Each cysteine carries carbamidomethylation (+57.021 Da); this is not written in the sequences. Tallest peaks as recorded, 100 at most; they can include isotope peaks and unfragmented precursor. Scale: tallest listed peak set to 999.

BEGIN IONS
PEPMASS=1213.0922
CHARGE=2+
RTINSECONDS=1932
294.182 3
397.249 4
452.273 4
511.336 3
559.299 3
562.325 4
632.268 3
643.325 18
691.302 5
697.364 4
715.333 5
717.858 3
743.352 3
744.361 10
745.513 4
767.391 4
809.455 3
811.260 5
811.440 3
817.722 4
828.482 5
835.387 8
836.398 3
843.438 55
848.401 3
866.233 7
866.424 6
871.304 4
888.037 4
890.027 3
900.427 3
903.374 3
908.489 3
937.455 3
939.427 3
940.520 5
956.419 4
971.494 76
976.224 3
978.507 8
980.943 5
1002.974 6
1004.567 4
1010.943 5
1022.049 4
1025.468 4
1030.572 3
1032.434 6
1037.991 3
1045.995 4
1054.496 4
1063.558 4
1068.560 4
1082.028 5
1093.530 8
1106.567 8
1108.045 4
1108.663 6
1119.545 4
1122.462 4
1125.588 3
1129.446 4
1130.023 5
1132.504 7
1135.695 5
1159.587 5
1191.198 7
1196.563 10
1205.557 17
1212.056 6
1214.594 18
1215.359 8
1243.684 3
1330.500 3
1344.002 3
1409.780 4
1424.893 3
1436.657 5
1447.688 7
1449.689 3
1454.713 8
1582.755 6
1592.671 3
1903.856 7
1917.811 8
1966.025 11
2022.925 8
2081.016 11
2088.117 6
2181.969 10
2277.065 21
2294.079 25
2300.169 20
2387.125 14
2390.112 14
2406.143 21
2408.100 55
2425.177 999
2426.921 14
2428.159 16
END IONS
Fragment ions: 978.507 [y_10], 1093.530 [y_11 +D], 1582.755 [y_15], 643.325 [b_6], 744.361 [b_7 +T], 843.438 [b_8 +V], 971.494 [b_9 +Q], 1068.560 [b_10 +P], 1447.688 [b_13 +YTD], 2022.925 [b_19], 2294.079 [b_22 +GTL], 1436.657 [y_14-H2O], 715.333 [b_13-H2O++], 1903.856 [b_18-H2O], 1002.974 [b_19-H2O++], 2277.065 [b_22-NH3], 2425.177 [precursor]
Matches:
1) RADNSVTVQPYTDGVCGTTGTLL [60%]

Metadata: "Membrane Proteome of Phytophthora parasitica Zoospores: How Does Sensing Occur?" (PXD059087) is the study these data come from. The biological source of the sample is Phytophthora nicotianae. Sample conditions: material: zoospore flagella membrane fraction; time: zoospore stage; medium: V8 liquid medium, then 2% water agar for 7 days, zoospores released in water; extract: membrane-enriched (Mem-PER), SDS-PAGE gel band in-gel tryptic digest. Protein cleavage by trypsin. The mass spectrometer used for acquisition was timsTOF Pro.